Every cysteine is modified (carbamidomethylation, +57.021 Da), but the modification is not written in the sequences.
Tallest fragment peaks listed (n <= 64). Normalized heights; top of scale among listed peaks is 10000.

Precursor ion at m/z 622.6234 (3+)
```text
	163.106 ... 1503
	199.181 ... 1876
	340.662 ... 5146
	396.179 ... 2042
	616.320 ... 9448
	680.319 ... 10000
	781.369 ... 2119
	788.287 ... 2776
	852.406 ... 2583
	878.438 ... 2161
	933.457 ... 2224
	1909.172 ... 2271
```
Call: FSQM(ox)YDLLATPNM(ox)FR - 90%
Modifications: oxidation on M4 and oxidation on M13; Precursor mass error: -0.2 ppm; Matched intensity: 73%; Bonds covered: 4 of 14; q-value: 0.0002; Observed mass: 1864.848 Da; Order not shown by the fragments: F1-D6, P11-R15
Assignments: 340.662 = y5²⁺; 616.320 = y5-CH4SO; 680.319 = y5; 781.369 = y6; 788.287 = b6; 852.406 = y7

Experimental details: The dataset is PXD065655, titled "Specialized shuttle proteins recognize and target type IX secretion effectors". Sample origin: Flavobacterium johnsoniae. The enzyme used for digestion was trypsin. The mass spectrometer used for acquisition was Q Exactive Plus. Multiply charged fragments may be listed at their singly charged m/z, since the data were charge-deconvoluted.